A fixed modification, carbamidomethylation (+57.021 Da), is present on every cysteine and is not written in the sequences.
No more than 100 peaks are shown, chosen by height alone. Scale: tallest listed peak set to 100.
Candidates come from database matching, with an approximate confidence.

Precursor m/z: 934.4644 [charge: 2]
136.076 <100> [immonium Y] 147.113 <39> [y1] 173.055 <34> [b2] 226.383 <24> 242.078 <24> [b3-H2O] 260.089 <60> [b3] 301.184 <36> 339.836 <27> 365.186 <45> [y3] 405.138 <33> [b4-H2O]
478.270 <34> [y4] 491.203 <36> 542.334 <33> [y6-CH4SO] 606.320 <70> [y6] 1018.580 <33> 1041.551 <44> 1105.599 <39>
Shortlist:
* DGSYLNLSGNQIGAIM(ox)AK - 0.90
Chemical formula: C79H130N22O28S
Calculated mass: 1866.9146 Da
Error: -0.2 ppm
Intensity explained: 66%
Backbone bonds with an ion: 6 of 17
Source protein: Phosphoglucomutase (pgm, A0A0H2UQR8)
Measured neutral mass: 1866.914 Da

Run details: The sample under study is from Streptococcus pneumoniae TIGR4. Sample details: strain: TIGR4; material: purified 70S ribosome; extract: in-gel trypsin digest, three gel slices. Enzyme: trypsin. Recorded on Q Exactive HF.